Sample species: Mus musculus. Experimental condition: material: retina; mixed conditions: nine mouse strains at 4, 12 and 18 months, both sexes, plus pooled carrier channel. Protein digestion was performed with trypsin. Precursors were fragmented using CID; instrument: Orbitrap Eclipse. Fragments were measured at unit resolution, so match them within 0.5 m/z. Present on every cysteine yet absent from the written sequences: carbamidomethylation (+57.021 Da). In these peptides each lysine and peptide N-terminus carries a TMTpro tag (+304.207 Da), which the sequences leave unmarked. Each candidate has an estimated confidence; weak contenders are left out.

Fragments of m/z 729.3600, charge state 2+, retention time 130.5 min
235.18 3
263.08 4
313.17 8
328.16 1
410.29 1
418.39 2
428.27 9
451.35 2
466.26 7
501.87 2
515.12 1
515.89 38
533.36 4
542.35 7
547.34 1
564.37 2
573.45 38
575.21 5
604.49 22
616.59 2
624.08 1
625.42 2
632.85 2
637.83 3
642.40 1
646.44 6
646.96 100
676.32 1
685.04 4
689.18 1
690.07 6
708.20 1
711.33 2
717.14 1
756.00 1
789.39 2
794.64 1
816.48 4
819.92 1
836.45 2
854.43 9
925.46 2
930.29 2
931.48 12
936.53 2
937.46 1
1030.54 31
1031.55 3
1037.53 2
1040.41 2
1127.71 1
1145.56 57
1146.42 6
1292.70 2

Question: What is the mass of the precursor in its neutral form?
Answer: Applying (m/z − 1.00728) × 2 yields 1456.705 Da.

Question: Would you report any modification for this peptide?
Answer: None.

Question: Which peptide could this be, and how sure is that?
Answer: {"LDAPDDVDFF": 0.99}

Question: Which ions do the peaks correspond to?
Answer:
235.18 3 ?
263.08 4 ?
313.17 8 y2
328.16 1 ?
410.29 1 ?
418.39 2 b1
428.27 9 y3
451.35 2 ?
466.26 7 ?
501.87 2 ?
515.12 1 ?
515.89 38 ?
533.36 4 b2
542.35 7 ?
547.34 1 ?
564.37 2 ?
573.45 38 ?
575.21 5 ?
604.49 22 b3
616.59 2 ?
624.08 1 ?
625.42 2 ?
632.85 2 ?
637.83 3 ?
642.40 1 ?
646.44 6 ?
646.96 100 ?
676.32 1 ?
685.04 4 ?
689.18 1 ?
690.07 6 ?
708.20 1 ?
711.33 2 ?
717.14 1 ?
756.00 1 ?
789.39 2 ?
794.64 1 ?
816.48 4 b5
819.92 1 ?
836.45 2 ?
854.43 9 y7
925.46 2 ?
930.29 2 ?
931.48 12 b6
936.53 2 ?
937.46 1 ?
1030.54 31 b7
1031.55 3 b7 isotope
1037.53 2 ?
1040.41 2 ?
1127.71 1 ?
1145.56 57 b8
1146.42 6 b8 isotope
1292.70 2 b9

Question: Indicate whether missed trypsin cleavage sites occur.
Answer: It has none.

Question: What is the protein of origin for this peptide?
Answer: Serrate RNA effector molecule homolog (Srrt, Q99MR6), residues 866 to 875.